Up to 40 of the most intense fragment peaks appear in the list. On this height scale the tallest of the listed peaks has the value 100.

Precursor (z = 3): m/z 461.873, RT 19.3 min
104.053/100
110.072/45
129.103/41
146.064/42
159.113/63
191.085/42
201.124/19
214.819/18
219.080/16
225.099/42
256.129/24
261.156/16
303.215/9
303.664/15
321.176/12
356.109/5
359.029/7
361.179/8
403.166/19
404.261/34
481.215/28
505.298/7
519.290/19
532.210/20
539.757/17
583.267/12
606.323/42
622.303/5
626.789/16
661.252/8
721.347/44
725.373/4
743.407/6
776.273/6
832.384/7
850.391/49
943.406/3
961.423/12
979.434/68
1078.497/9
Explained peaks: 303.215 y(2) +KR, 404.261 y(3) +T, 519.290 y(4) +D, 606.323 y(5) +S, 303.664 y(5) 2+, 721.347 y(6) +D, 361.179 y(6) 2+, 850.391 y(7) +E, 979.434 y(8) +E, 1078.497 y(9) +V, 539.757 y(9) 2+, 583.267 y(10) 2+ +S, 626.789 y(11) 2+ +S, 219.080 b(2) +MS, 832.384 y(7)-H2O, 961.423 y(8)-H2O, 481.215 y(8)-H2O 2+, 191.085 a(2), 104.053 imm. M
Top hit: MSSVEEDSDTKR (confidence 99%)
PTMs: none
Elemental formula: C53H90N16O25S
Calculated monoisotopic mass: 1382.5984 Da
Matched intensity: 57%
Bond coverage: 10 of 11
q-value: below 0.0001
From protein: Scaffold attachment factor B1 (Safb, D3YXK2)
Stretches of unproven order: K11-R12

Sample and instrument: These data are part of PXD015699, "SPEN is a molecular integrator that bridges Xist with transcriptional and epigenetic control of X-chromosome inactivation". The sample material stems from Mus musculus. The sample: material: nuclear extract; extract: GFP-trap immunoprecipitate. Enzyme used for proteolysis: trypsin. Instrument: Q Exactive HF-X, HCD.